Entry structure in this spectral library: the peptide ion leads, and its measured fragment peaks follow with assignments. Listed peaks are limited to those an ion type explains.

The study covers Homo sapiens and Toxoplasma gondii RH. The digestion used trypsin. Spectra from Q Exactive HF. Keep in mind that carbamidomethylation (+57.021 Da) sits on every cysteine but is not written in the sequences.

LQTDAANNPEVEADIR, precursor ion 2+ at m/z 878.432
288.2036;15.4 y2
603.3131;10.6 y5
702.3763;13.6 y6
814.3951;8.1 y7-17
831.4143;5.0 y7
928.4768;100.0 y8
1025.4838;9.2 y9-17
1042.5166;33.9 y9
1139.5452;12.2 y10-17
1156.5645;61.6 y10
1227.5997;53.1 y11
1298.6392;31.6 y12
1413.6598;28.1 y13
1514.7152;68.0 y14
ID confidence: near certain, 99%

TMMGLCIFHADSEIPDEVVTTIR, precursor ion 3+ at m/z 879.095
205.1010;2.8 a2
233.0957;1.6 b2
342.1299;1.9 int PDE
441.1982;2.3 int PDEV
490.2986;3.3 y4
515.2837;3.0 y9^2+
589.3677;8.5 y5
688.4363;6.0 y6
817.4835;16.5 y7
932.5065;11.5 y8
1029.5594;100.0 y9
1091.4878;4.9 b9
1136.5601;8.2 y20^2+
1142.6400;8.3 y10
1162.5186;3.9 b10
1358.7086;6.8 y12
1473.7286;17.2 y13
1493.6252;22.3 b13
1544.7783;14.3 y14
1606.7029;8.0 b14
ID confidence: near certain, 99%

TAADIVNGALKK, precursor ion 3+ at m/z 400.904
129.1026;28.5 y1-18
145.0975;16.4 a2
173.0925;12.6 b2
243.1096;11.5 int NGA
275.2089;10.8 y2
359.1563;25.8 b4
516.3525;28.3 y5
613.3668;24.9 y6-17
630.3956;91.2 y6
712.4387;17.3 y7-17
729.4628;100.0 y7
842.5435;18.0 y8
ID confidence: near certain, 99%